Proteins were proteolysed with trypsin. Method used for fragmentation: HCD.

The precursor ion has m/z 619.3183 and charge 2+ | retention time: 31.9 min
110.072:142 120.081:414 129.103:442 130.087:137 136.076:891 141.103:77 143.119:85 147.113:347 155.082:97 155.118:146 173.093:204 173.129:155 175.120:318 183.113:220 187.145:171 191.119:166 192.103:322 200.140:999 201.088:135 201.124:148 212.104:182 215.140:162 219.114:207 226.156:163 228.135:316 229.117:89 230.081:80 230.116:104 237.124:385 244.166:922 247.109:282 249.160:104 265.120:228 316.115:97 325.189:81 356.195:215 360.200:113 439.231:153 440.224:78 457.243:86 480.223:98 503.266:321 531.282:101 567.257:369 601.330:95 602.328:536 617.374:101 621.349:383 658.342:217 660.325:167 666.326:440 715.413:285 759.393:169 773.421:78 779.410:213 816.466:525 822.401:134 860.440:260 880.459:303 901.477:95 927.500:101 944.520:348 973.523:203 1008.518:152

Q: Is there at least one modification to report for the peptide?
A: None.

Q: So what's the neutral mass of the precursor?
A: It is 1236.622 Da, since (m/z − 1.00728) × 2 gives that value.

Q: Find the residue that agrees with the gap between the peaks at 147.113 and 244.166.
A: Gap 97.053: proline (P), residue mass 97.053.

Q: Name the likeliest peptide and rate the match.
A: YTLTVETADPK [secure, 99%]

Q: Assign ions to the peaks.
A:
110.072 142 ?
120.081 414 ?
129.103 442 y1-H2O+
130.087 137 y1-NH3+
136.076 891 imm Y
141.103 77 ?
143.119 85 ?
147.113 347 y1+
155.082 97 ?
155.118 146 ?
173.093 204 ?
173.129 155 ?
175.120 318 ?
183.113 220 ?
187.145 171 ?
191.119 166 ?
192.103 322 ?
200.140 999 ?
201.088 135 ?
201.124 148 ?
212.104 182 ?
215.140 162 ?
219.114 207 ?
226.156 163 y2-H2O+
228.135 316 ?
229.117 89 ?
230.081 80 ?
230.116 104 ?
237.124 385 a2+
244.166 922 y2+
247.109 282 b2-H2O+
249.160 104 ?
265.120 228 b2+
316.115 97 ?
325.189 81 ?
356.195 215 ?
360.200 113 ?
439.231 153 ?
440.224 78 ?
457.243 86 ?
480.223 98 ?
503.266 321 ?
531.282 101 y5+
567.257 369 ?
601.330 95 ?
602.328 536 ?
617.374 101 ?
621.349 383 ?
658.342 217 ?
660.325 167 y6+
666.326 440 ?
715.413 285 ?
759.393 169 y7+
773.421 78 ?
779.410 213 ?
816.466 525 ?
822.401 134 ?
860.440 260 y8+
880.459 303 ?
901.477 95 ?
927.500 101 ?
944.520 348 ?
973.523 203 y9+
1008.518 152 ?

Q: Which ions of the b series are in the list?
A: b2.